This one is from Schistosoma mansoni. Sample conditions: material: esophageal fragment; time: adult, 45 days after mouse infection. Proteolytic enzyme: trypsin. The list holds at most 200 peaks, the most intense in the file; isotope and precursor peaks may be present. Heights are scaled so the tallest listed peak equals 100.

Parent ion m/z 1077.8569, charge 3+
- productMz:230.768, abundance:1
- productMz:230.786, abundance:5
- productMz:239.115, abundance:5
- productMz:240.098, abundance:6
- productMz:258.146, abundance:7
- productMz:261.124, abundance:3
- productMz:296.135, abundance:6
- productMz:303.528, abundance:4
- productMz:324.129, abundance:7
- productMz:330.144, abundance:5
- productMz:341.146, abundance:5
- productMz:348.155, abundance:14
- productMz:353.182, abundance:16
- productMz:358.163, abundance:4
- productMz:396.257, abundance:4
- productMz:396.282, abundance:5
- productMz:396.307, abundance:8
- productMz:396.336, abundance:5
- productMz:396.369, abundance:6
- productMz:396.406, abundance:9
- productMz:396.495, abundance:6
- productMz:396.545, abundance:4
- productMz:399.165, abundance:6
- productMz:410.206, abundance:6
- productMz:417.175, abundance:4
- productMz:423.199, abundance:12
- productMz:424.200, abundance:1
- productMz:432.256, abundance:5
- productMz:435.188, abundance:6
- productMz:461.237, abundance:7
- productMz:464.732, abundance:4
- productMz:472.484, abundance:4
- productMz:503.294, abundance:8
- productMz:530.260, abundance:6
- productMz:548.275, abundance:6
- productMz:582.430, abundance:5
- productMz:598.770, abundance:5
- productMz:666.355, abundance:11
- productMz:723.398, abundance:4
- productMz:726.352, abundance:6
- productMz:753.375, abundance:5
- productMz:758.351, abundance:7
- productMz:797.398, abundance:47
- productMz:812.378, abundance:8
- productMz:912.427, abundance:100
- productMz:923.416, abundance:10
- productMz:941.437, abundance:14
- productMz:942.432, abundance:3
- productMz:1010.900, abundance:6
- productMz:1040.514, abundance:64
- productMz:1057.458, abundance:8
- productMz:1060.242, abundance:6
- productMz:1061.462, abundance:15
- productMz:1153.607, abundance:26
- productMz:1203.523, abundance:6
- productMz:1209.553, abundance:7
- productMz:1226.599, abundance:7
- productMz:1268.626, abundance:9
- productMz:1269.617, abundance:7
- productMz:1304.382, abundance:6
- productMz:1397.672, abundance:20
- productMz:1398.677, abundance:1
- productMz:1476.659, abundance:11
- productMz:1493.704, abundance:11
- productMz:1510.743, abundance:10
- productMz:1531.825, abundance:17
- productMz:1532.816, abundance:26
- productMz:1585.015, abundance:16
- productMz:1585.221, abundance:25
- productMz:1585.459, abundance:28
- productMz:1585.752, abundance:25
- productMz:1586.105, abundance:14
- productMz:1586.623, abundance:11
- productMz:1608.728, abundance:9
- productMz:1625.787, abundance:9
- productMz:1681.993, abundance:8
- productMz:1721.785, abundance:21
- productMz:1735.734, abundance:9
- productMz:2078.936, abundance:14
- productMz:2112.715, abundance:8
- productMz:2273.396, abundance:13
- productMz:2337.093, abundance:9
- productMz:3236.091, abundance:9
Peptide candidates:
#1 EAFSLIDQNRDGFIDIEDLKDMYASLGR (high, 99%)
PTMs: none; Calculated monoisotopic mass: 3230.5554 Da; Share of listed intensity explained: 41%; Cleavages seen: 15 of 27; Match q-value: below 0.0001; Residues the ladder does not order: E1-F3, I6-F13, S25-R28
Annotated peaks:
* 258.15 = int. SLG
* 330.14 = b3-H2O
* 348.16 = b3
* 358.16 = int. DIE
* 417.18 = b4-H2O
* 432.26 = y4
* 435.19 = b4
* 503.29 = y5
* 530.26 = b5-H2O
* 548.28 = b5
* 666.36 = y6
* 797.40 = y7
* 912.43 = y8
* 1040.51 = y9
* 1153.61 = y10
* 1268.63 = y11
* 1397.67 = y12
* 1398.68 = y12 isotope
* 1476.66 = b13-NH3
* 1493.70 = b13
* 1510.74 = y13
* 1625.79 = y14